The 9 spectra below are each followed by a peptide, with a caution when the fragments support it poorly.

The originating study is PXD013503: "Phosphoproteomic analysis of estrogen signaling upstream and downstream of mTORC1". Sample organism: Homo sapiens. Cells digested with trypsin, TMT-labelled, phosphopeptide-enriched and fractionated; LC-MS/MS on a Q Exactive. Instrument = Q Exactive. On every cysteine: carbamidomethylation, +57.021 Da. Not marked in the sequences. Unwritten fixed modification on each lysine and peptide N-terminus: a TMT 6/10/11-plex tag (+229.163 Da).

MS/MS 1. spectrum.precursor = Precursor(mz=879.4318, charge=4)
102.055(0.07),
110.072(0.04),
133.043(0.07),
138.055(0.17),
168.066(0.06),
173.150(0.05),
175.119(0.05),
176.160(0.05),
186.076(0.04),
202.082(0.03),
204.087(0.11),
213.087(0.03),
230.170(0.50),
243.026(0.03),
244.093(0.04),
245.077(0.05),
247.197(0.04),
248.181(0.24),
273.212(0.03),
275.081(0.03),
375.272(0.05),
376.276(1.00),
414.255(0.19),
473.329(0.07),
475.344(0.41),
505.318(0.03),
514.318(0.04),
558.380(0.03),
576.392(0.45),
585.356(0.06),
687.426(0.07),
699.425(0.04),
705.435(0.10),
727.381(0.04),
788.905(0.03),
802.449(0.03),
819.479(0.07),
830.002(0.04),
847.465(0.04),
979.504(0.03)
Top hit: not identified

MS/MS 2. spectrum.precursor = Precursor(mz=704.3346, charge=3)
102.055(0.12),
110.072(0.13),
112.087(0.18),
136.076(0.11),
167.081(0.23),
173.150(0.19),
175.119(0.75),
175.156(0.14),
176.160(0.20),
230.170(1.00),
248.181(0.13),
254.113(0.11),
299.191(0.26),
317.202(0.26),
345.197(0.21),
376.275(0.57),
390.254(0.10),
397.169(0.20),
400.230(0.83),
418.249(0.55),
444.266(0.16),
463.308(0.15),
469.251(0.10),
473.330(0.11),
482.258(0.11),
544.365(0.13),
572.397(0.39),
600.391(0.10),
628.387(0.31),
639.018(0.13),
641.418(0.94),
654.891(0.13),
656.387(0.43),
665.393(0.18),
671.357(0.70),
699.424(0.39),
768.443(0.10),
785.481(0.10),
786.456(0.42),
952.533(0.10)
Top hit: unassigned

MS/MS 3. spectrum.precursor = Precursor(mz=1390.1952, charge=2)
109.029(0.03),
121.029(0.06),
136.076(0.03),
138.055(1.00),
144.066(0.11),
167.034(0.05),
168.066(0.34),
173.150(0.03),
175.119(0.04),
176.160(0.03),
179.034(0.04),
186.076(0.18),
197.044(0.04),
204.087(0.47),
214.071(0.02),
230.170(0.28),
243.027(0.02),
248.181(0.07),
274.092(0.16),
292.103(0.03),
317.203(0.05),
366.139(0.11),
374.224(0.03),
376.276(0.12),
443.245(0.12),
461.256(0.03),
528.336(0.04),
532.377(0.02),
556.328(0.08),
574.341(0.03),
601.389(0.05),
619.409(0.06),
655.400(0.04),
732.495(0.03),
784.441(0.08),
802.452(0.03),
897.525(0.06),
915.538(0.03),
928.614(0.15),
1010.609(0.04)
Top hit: SGS[+79.9663]IVELIAGGGSSCS[+79.9663]PVLSRK - uncertain; alternatively SGSIVELIAGGGSS[+79.9663]CS[+79.9663]PVLSRK - outside chance; alternatively SGSIVELIAGGGS[+79.9663]SCS[+79.9663]PVLSRK - outside chance; alternatively SGS[+79.9663]IVELIAGGGSS[+79.9663]CSPVLSRK - outside chance
The site of the modification is ambiguous.
Peaks accounted for for the first candidate: whole tag = 230.17, b1 = 317.20, b2 = 374.22, y1 = 376.28, b3-H3PO4 = 443.25, y2 = 532.38, b4-H3PO4 = 556.33, y3 = 619.41, b5-H3PO4 = 655.40, y4 = 732.50, b6-H3PO4 = 784.44, b7-H3PO4 = 897.53, y6 = 928.61, b8-H3PO4 = 1010.61

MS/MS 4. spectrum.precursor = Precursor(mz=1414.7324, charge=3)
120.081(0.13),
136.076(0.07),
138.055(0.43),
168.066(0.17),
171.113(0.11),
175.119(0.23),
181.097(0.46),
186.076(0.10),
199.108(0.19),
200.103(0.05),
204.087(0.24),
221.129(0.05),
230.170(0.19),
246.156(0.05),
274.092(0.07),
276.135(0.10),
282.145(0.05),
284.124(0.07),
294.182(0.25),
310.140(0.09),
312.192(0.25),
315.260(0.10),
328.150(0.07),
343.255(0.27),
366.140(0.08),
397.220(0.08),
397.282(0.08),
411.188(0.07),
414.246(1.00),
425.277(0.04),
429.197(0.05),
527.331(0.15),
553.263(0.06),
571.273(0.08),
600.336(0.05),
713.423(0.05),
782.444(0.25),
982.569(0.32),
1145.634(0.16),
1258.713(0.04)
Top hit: not identified

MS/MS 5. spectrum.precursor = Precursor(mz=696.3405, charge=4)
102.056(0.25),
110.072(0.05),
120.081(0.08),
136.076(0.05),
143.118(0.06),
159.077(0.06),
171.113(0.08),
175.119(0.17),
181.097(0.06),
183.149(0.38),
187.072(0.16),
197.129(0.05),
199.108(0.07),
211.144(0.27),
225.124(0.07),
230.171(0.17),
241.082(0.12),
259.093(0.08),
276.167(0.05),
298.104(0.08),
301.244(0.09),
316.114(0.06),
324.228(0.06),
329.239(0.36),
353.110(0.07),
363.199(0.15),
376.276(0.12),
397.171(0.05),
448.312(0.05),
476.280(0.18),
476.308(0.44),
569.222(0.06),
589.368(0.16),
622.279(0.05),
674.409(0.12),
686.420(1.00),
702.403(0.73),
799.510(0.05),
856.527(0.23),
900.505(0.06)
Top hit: not identified

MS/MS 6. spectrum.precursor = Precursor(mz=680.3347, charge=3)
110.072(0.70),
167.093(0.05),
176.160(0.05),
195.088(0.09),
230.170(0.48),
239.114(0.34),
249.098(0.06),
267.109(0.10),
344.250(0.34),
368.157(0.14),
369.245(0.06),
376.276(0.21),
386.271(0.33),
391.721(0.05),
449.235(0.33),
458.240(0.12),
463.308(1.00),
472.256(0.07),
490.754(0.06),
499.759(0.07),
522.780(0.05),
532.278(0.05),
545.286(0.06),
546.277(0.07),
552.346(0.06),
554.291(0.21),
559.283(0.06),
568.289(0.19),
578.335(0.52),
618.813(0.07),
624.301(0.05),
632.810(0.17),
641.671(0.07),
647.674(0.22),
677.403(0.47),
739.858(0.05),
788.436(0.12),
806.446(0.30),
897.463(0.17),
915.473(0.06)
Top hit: RPS[+79.9663]TEDTHEVDSK - favoured; alternatively RPST[+79.9663]EDTHEVDSK - outside chance
The site of the modification is ambiguous.
Peaks accounted for for the first candidate: imm H = 110.07, whole tag = 230.17, int(TH) = 239.11, int(HE-H2O) = 249.10, int(HE) = 267.11, int(THE) = 368.16, y1 = 376.28, b1 = 386.27, b5-H3PO4++ = 391.72, b6-H3PO4++ = 449.24, y2 = 463.31, y6++ = 472.26, b7-H3PO4++ = 499.76, y7++ = 522.78, b3-H3PO4 = 552.35, b8-H3PO4++ = 568.29, y3 = 578.34, b9-H3PO4++ = 632.81, precursor-H3PO4+++ = 647.67, y4 = 677.40, b11-H3PO4++ = 739.86, y5-H2O = 788.44, y5 = 806.45, b6-H3PO4 = 897.46

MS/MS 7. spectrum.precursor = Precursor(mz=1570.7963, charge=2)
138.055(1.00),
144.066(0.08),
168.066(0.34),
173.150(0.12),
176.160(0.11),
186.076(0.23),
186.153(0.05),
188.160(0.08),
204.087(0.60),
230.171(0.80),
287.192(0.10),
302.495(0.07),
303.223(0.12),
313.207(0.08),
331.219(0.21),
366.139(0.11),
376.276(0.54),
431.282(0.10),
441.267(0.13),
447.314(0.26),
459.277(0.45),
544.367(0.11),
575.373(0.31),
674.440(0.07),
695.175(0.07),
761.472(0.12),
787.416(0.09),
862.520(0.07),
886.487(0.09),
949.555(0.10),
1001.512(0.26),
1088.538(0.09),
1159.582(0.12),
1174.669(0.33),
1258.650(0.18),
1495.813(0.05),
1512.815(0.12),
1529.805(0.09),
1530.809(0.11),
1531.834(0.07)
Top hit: unknown

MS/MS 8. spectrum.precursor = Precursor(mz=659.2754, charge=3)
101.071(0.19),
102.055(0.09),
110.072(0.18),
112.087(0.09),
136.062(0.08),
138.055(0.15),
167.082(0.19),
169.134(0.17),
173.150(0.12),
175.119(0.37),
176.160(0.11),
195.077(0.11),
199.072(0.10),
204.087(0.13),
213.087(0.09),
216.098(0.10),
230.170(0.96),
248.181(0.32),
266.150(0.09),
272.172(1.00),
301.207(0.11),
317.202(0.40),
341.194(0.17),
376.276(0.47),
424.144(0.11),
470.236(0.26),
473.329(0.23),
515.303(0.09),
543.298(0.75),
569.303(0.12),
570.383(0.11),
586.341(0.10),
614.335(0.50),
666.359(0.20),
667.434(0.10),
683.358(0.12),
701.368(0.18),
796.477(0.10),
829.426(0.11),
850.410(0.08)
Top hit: SPEASQTDS[+79.9663]PVES[+79.9663]PR - favoured; alternatively SPEASQT[+79.9663]DSPVES[+79.9663]PR - outside chance
The site of the modification is ambiguous.
Peaks accounted for for the first candidate: imm Q = 101.07, imm E = 102.06, imm R-NH3 = 112.09, y1 = 175.12, int(SQ) = 216.10, whole tag = 230.17, y2 = 272.17, b1 = 317.20, y3-H3PO4 = 341.19, y4-H3PO4 = 470.24, a3 = 515.30, b3 = 543.30, y5-H3PO4 = 569.30, a4 = 586.34, b4 = 614.34, y6-H3PO4 = 666.36, b5-H2O = 683.36, b5 = 701.37, b6 = 829.43

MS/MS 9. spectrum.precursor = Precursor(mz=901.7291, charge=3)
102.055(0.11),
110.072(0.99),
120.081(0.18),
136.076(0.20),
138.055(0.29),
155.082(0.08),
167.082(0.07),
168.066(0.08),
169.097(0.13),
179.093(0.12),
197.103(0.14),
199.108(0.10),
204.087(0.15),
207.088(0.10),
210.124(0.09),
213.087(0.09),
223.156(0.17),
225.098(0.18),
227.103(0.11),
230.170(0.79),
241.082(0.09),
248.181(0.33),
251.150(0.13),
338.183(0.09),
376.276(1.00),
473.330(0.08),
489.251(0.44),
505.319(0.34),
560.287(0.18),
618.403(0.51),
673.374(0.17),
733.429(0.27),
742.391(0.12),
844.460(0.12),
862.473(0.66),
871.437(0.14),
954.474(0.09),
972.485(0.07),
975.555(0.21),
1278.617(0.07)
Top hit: none found